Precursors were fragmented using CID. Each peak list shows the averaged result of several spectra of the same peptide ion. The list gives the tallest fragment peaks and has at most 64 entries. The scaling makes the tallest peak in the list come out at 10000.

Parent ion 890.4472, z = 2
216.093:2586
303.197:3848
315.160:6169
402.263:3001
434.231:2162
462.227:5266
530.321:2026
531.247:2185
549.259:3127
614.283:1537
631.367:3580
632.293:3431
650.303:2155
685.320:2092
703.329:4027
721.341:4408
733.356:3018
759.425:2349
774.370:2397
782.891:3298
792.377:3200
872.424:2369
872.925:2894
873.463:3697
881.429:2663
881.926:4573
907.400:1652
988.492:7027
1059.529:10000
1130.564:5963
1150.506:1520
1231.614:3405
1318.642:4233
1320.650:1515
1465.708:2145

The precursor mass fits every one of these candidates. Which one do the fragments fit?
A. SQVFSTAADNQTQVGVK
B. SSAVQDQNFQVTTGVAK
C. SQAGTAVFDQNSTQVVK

A, which is SQVFSTAADNQTQVGVK. b and y ions matched: 22 for A, 0 for B and 2 for C.

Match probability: 0.99
Interpreted peaks:
216.093	b2
303.197	y3
315.160	b3
402.263	y4
434.231	a4
462.227	b4
530.321	y5
531.247	b5-18
549.259	b5
631.367	y6
632.293	b6-18
650.303	b6
703.329	b7-18
721.341	b7
733.356	y14^2+
759.425	y7
774.370	b8-18
782.891	y15^2+
792.377	b8
873.463	y8
881.429	precursor-18^2+
881.926	precursor-17^2+
907.400	b9
988.492	y9
1059.529	y10
1130.564	y11
1231.614	y12
1318.642	y13
1465.708	y14